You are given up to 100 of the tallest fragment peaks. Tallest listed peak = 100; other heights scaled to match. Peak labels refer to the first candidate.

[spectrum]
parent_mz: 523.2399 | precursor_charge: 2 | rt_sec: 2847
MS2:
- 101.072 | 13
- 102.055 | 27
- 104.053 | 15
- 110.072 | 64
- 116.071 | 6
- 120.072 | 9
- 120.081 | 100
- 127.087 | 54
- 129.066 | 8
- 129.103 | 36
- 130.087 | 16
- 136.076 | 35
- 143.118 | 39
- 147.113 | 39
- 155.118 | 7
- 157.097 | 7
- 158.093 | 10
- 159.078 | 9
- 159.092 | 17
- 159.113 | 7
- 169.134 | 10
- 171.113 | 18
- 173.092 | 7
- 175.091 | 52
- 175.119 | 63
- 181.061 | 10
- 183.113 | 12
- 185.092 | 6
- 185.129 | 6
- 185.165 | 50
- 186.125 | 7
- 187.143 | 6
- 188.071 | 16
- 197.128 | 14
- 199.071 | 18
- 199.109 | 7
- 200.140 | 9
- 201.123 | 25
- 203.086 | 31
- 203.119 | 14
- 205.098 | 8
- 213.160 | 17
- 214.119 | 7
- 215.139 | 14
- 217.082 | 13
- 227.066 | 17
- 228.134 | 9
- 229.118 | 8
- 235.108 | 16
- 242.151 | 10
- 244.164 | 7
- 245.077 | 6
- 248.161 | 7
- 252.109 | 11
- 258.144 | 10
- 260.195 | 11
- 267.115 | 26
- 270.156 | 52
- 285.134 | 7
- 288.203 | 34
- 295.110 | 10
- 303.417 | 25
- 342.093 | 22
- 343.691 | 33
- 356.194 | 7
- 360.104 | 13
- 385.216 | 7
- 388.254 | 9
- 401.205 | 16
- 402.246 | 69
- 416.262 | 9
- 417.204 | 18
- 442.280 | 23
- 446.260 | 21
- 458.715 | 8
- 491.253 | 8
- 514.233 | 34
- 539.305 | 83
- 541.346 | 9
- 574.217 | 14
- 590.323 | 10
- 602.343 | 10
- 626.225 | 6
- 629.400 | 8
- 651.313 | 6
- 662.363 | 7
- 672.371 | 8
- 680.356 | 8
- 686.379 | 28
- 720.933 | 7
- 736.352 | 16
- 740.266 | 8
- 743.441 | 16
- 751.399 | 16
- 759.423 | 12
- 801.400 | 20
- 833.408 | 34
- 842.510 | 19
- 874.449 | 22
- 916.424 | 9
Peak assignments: y1 at 175.119; y2 at 288.203; y3 at 402.246; y4 at 539.305; y4^2 at 270.156; y5 at 686.379; y5^2 at 343.691; y6 at 801.400; y6^2 at 401.205; y7 at 916.424; y7^2 at 458.715; b2 at 245.077; b3 at 360.104; y1-17 at 158.093; y3-17 at 385.216; b2-18 at 227.066; b3-18 at 342.093; b5-18 at 626.225; b6-18 at 740.266; a1 at 102.055; a2 at 217.082; prec-18^2 at 514.233; imm H at 110.072; imm F at 120.081
Suggested sequence: EDDFHNLR
Match confidence: near certain
PTMs: none
Molecular formula: C44H64N14O16
Calculated monoisotopic mass: 1044.4625 Da
Mass error: +2.7 ppm
Intensity explained: 39%
Bond coverage: 7 of 7
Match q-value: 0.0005
Taxon: Mus musculus
Neutral mass: 1044.465 Da
Cleavage: one end was not made by the enzyme

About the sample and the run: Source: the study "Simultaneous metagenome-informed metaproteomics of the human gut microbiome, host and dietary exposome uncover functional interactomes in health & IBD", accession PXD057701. The study's record names Homo sapiens and Mus musculus. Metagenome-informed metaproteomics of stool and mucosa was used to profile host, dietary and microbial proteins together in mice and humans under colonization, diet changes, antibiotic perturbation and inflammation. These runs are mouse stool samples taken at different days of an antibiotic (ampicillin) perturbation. Cleaved with trypsin. Dissociation method: HCD.